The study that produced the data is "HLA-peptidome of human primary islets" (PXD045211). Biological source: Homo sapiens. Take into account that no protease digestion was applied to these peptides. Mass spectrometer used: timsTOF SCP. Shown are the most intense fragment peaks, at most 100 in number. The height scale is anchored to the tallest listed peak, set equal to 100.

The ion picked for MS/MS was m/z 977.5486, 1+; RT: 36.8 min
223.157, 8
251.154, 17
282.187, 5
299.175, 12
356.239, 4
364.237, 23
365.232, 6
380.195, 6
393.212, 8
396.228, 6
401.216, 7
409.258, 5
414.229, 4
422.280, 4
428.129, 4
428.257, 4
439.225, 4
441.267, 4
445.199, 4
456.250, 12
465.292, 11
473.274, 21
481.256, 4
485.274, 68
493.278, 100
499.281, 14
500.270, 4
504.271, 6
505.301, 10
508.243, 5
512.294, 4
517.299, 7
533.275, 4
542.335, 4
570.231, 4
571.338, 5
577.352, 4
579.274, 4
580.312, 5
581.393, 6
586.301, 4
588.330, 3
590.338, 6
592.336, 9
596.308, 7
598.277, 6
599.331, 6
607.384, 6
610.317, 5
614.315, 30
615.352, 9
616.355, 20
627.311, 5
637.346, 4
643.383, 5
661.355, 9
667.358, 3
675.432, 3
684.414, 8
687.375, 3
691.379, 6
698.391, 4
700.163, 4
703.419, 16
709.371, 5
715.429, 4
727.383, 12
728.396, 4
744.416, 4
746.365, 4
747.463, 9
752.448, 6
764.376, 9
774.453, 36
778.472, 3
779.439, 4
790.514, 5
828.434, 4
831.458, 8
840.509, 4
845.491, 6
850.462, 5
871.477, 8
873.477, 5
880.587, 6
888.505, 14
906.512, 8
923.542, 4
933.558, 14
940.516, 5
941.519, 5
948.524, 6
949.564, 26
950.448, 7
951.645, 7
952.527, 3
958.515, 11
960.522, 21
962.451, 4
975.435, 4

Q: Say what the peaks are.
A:
y5	485.274
y6	614.315
y7	727.383
y8	840.509
b2	251.154
b3	364.237
b4	493.278
b5	590.338
b6	703.419
b7	774.453
b8	888.505
y6-H2O	596.308
y7-H2O	709.371
b8-NH3	871.477
a2	223.157
a4	465.292
a6	675.432
parent-NH3	960.522
PLA internal	282.187
LAN internal	299.175
PLAN internal	396.228
y7+i	728.396

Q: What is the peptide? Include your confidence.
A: HLIEPLANA - very strong

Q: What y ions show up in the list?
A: y5, y6, y7 and y8.

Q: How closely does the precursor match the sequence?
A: The theoretical value, m/z 977.5415, yields a relative error of +7.3 ppm.